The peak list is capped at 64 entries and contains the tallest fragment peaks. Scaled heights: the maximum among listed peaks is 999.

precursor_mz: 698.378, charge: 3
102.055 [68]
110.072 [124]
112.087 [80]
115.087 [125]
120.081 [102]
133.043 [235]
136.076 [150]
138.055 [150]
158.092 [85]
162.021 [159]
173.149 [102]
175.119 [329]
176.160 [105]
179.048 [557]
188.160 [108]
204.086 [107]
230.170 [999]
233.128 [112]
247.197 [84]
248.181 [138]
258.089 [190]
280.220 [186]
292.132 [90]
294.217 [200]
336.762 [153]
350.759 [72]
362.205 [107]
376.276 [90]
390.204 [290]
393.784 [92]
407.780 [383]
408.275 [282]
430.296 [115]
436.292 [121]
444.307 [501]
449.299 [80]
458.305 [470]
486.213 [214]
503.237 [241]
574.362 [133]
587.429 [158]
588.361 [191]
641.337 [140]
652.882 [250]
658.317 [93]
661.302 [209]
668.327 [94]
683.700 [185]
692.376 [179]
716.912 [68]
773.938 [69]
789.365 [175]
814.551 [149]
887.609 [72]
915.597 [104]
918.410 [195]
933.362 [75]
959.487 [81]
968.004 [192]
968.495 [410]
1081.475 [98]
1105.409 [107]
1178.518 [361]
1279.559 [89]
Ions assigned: {"175.119": "y1", "503.237": "y4", "661.302": "y6", "789.365": "y7", "918.410": "y8", "1081.475": "y9", "1178.518": "y10", "1279.559": "y11", "587.429": "b1", "294.217": "b1^2+", "350.759": "b2^2+", "814.551": "b3", "407.780": "b3^2+", "915.597": "b4", "458.305": "b4^2+", "588.361": "b6^2+", "652.882": "b7^2+", "716.912": "b8^2+", "158.092": "y1-17", "486.213": "y4-17", "449.299": "b4-18^2+", "887.609": "a4", "692.376": "parent-18^3+", "102.055": "imm E", "112.087": "imm R-17", "133.043": "imm C(cam)", "136.076": "imm Y", "230.170": "intact tag"}
Peptide: (+229.16)-K(+229.16)INTPYEQGTPC(+57.02)AR (0.99)
Modified residues: a TMT 6/10/11-plex tag on the N-terminus, a TMT 6/10/11-plex tag on K1 and carbamidomethylation on C12; Theoretical neutral mass: 2092.1141 Da; Share of listed intensity explained: 51%; Bonds covered: 10 of 13; Measured neutral mass: 2092.112 Da; Specificity: one end was not made by the enzyme

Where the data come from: Sample organism: Equus caballus. Experimental condition: material: saliva; mixed conditions: acute abdominal disease and healthy horses with pooled internal standard. For digestion, trypsin was used. Data were collected on Q Exactive Plus.